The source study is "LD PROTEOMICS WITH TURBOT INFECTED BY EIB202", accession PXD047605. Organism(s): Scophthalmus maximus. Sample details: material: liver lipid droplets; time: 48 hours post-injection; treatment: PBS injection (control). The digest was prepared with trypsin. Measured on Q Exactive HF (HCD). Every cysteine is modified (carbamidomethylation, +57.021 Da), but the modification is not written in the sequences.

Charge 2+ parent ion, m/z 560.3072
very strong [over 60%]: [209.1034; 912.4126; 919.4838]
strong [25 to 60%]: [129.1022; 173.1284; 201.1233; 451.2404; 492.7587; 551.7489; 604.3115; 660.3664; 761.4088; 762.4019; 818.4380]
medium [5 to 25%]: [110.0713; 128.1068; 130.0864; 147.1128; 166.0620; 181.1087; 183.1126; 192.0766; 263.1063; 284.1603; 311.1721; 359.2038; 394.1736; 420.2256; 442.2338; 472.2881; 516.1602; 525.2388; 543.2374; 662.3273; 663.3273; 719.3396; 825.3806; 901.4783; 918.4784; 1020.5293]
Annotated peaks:
ion	m/z
a2	173.1284
b2-18	183.1126
b2	201.1233
b3-18	284.1603
y3	359.2038
b5-18	442.2338
y9-18(2+)	451.2404
y4	472.2881
y6	660.3664
b8	761.4088
y8	818.4380
y9-18	901.4783
y9	919.4838
y10	1020.5293
Proposed peptide: VTTGTTSLSPR
How sure: 90%
PTMs: none
Theoretical neutral mass: 1118.5932 Da
Bonds covered: 6 of 10
Order taken from the database: G4-T5, T6-S7, S9-R11